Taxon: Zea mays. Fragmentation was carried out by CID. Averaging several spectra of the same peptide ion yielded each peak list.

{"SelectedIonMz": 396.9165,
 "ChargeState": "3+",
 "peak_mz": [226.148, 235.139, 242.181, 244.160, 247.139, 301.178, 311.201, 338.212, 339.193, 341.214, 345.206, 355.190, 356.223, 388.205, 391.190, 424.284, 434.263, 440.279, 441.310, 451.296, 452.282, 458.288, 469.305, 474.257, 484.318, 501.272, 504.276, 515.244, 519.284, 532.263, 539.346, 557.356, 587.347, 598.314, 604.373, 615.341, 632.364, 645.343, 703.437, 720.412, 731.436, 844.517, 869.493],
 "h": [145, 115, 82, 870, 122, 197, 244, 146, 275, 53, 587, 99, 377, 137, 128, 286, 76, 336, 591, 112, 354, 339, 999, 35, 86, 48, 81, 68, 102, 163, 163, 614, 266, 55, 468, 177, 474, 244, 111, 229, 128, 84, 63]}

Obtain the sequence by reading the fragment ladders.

The 3+ precursor at m/z 396.9165 corresponds to a neutral mass of 1187.728 Da.

y series, C-terminal residue first, counted from water plus a proton (19.018):
y2 244.160: +225.142 = maybe K + P; order not shown
y3 345.206: +101.046 = T
y4 458.288: +113.082 = L/I
y5 557.356: +99.068 = V
y6 720.412: +163.056 = Y
Subtract the last y ion from the whole peptide (MH+): 468.32 = an unassigned stretch

Take a proton (1.007) as the start and read the b series from the N-terminus:
b2 242.181: +241.174 = maybe K + L/I; order not shown
b3 356.223: +114.042 = N
b4 469.305: +113.082 = L/I
b5 632.364: +163.059 = Y
b6 731.436: +99.072 = V
b7 844.517: +113.081 = L/I
Delta mass, final b ion to full peptide (MH+ minus water): 326.21 = an unassigned stretch

Partial sequence: <gap 241.174>NLYVLT<gap 225.142>. Leu and Ile weigh the same, so both are written L.

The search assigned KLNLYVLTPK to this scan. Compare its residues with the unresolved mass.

241.174 = KL (calculated 241.179)
225.142 = PK (calculated 225.148)
Its calculated mass is 1187.728 Da, and the precursor gives 1187.728.

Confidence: 0.99
Peak annotations: 226.148 [b(4)-H2O^2]; 242.181 [b(2)]; 244.160 [y(2)]; 338.212 [b(3)-H2O]; 339.193 [b(3)-NH3]; 341.214 [LNL internal]; 345.206 [y(3)]; 356.223 [b(3)]; 391.190 [NLY internal]; 440.279 [y(4)-H2O]; 441.310 [a(4)]; 451.296 [b(4)-H2O]; 452.282 [b(4)-NH3]; 458.288 [y(4)]; 469.305 [b(4)]; 504.276 [LNLY internal]; 539.346 [y(5)-H2O]; 557.356 [y(5)]; 604.373 [a(5)]; 615.341 [b(5)-NH3]; 632.364 [b(5)]; 703.437 [a(6)]; 720.412 [y(6)]; 731.436 [b(6)]; 844.517 [b(7)]